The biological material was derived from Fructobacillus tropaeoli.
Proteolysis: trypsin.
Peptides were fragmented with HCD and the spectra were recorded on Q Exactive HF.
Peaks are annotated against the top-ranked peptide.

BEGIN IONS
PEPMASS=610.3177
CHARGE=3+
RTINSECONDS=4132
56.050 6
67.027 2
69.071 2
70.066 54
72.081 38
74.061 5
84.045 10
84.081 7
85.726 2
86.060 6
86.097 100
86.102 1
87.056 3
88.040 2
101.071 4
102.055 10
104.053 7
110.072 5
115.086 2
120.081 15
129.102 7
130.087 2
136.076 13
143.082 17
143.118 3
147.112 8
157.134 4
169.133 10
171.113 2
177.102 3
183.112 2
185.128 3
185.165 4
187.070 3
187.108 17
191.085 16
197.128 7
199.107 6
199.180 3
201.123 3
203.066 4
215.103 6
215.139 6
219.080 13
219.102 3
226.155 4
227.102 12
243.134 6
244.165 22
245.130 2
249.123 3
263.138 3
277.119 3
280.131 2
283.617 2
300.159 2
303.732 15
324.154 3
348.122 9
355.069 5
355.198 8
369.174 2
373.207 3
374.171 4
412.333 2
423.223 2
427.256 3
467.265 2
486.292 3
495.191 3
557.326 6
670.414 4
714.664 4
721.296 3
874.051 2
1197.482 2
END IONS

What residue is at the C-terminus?
K = lysine.

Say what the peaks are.
70.066 Imm-P | 72.081 Imm-V | 74.061 y(1)^2 | 84.045 Imm-E-H2O | 84.081 Imm-K-NH3 | 86.097 Imm-L/I | 102.055 Imm-E | 104.053 Imm-M | 120.081 Imm-F | 129.102 y(1)-H2O | 130.087 y(1)-NH3 | 147.112 y(1) | 157.134 LA-CO internal | 169.133 PV-CO internal | 185.128 LA internal | 187.108 y(3)^2 | 191.085 a(2) | 197.128 PV internal | 199.107 PE-CO internal | 215.139 IE-CO internal | 219.080 b(2) | 226.155 y(2)-H2O | 227.102 PE internal | 243.134 IE internal | 244.165 y(2) | 245.130 FP internal | 249.123 EF-CO internal | 277.119 EF internal | 324.154 PEP internal | 348.122 b(3) | 355.198 y(3)-H2O | 373.207 y(3) | 374.171 EFP internal | 423.223 PEPV internal | 427.256 IELA internal | 486.292 y(4) | 495.191 b(4) | 557.326 y(5) | 670.414 y(6)

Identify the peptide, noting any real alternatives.
* SMEFPEPVIELAIEPK (near certain)

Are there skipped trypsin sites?
No missed sites.

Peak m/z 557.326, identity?
Identity of m/z 557.326: y(5) - the last 5 residues (AIEPK), charge 1+.

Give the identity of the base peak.
Peak m/z 86.097 -> Imm-L/I: the immonium ion of leucine or isoleucine.

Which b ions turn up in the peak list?
b2, b3 and b4.